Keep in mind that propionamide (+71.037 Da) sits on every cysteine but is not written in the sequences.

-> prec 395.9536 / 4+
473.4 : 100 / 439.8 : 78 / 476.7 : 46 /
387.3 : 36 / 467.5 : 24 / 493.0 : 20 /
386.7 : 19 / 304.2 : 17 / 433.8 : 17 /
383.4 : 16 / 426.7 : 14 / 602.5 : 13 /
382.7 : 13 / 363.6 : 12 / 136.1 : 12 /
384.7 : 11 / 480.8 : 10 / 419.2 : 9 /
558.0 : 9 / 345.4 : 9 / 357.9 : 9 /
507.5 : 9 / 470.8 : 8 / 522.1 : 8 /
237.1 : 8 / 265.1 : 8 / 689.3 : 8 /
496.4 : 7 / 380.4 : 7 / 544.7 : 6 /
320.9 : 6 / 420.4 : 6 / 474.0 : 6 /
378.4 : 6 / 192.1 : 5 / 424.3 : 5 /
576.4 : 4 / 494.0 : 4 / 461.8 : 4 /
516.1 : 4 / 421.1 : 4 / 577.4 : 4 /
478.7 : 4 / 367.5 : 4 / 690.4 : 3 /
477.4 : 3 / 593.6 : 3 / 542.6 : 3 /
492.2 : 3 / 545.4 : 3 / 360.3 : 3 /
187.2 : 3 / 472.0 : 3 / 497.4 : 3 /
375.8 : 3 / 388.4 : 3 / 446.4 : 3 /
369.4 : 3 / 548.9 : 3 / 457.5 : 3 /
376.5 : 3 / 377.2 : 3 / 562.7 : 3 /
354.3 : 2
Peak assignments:
  473.4 y12+++
  439.8 y11+++
  304.2 y2
  426.7 b11+++
  602.5 y10++
  136.1 immonium Y
  480.8 y8++
  419.2 y3
  237.1 a2
  265.1 b2
  378.4 b3
  424.3 y7++
Sequence: YTIDKIKNEGDER
Confidence: 0.99
Monoisotopic mass: 1579.7842 Da; Error: +0.7 ppm; Matched intensity: 41%; Cleavages seen: 7 of 12; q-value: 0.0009; Measured neutral mass: 1579.785 Da

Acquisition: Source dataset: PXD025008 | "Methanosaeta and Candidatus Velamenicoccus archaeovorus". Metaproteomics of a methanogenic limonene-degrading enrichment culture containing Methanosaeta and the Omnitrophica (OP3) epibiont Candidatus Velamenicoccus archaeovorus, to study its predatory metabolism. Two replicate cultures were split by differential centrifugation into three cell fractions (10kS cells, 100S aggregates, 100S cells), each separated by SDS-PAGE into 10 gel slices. For digestion, trypsin was used. MS/MS on LTQ Orbitrap Velos, fragmentation by CID. Fragment m/z values are accurate only to about 0.5.